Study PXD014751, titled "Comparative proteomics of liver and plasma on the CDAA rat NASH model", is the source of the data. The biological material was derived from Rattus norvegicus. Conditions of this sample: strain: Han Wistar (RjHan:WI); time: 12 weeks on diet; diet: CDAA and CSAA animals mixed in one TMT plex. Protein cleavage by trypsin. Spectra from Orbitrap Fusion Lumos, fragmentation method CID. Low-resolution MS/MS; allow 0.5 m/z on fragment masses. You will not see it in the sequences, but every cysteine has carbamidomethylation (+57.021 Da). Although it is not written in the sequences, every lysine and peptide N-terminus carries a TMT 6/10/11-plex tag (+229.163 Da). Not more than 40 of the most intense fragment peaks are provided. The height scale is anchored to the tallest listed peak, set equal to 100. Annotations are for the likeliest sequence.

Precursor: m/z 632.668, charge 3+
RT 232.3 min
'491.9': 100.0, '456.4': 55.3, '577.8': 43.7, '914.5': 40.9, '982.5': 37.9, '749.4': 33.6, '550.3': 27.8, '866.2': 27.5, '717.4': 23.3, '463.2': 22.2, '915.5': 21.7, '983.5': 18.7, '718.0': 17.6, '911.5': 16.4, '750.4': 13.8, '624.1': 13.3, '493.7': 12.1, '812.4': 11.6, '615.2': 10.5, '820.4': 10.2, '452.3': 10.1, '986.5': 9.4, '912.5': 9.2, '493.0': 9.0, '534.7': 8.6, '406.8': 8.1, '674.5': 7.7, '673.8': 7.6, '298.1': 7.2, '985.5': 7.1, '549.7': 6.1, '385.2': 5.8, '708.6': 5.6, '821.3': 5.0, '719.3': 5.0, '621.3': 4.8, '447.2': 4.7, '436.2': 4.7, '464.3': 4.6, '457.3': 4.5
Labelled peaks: {"463.2": "y(4)", "550.3": "y(5) +S", "914.5": "y(9)", "985.5": "y(10) +A", "812.4": "b(6)", "406.8": "b(6) 2+", "911.5": "b(7) +V", "456.4": "b(7) 2+", "982.5": "b(8) +A", "491.9": "b(8) 2+", "673.8": "b(12) 2+", "717.4": "b(13) 2+ +S", "866.2": "b(16) 2+ +PAE", "708.6": "b(13)-H2O 2+", "464.3": "y(4) iso1", "912.5": "b(7) iso1", "915.5": "y(9) iso1", "983.5": "b(8) iso1"}
Best match: ADLPEGVAPPGLSPAEF (strong)
PTMs: only the fixed ones
Elemental formula: C84[13C]4H135N18[15N]O27
Calculated mass: 1894.9879 Da
Share of listed intensity explained: 64%
Backbone bonds with an ion: 6 of 16
Source protein: Mitochondrial Rho GTPase 2 (Rhot2, Q7TSA0)
Observed mass: 1894.982 Da
Peptide ends: one end was not made by the enzyme
Order taken from the database: A1-G6, P9-L12, P14-E16